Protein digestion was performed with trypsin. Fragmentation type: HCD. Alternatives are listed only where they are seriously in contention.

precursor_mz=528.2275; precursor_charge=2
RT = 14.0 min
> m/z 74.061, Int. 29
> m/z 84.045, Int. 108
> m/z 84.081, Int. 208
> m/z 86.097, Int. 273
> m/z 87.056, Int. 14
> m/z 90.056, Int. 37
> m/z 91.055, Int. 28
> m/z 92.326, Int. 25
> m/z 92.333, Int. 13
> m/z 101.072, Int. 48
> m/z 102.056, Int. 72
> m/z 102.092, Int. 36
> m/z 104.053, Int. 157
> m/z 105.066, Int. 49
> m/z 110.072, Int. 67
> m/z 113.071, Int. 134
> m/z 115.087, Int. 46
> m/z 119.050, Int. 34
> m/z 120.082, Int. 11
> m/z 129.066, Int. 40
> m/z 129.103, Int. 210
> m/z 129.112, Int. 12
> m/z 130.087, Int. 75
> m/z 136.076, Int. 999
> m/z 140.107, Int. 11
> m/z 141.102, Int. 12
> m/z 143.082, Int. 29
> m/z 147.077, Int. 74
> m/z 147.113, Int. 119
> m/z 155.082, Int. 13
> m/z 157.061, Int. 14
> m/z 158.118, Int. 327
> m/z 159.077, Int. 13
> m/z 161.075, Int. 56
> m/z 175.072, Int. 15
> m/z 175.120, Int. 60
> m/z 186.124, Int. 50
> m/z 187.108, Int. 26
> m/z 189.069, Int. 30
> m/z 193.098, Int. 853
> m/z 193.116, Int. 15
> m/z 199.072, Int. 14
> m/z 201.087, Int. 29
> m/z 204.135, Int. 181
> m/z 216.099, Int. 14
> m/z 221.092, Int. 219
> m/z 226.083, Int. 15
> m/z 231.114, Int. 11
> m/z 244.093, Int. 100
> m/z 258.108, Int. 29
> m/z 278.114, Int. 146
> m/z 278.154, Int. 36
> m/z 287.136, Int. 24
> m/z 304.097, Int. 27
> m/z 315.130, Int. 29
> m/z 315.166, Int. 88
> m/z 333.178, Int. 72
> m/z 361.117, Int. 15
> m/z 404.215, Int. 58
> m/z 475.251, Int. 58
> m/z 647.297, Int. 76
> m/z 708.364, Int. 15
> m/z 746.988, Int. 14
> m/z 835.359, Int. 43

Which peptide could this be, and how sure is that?
GYGMGDAAEGK 0.99

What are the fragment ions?
136.08 → Imm-Y
193.10 → a2
221.09 → b2
129.10 → y1-18
84.08 → Imm-K-17
204.14 → y2
104.05 → Imm-M
278.11 → b3
147.11 → y1
84.05 → Imm-E-18
244.09 → GDA internal
315.17 → y3-18
647.30 → y7
130.09 → y1-17
333.18 → y3
102.06 → Imm-E
404.22 → y4
475.25 → y5
161.08 → GM-28 internal
186.12 → y2-18
115.09 → AA-28 internal
835.36 → y9
189.07 → GM internal
258.11 → DAA internal
143.08 → AA internal
315.13 → GDAA internal
201.09 → AE internal
304.10 → MGD internal
187.11 → y2-17
361.12 → GMGD internal

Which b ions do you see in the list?
b2 and b3.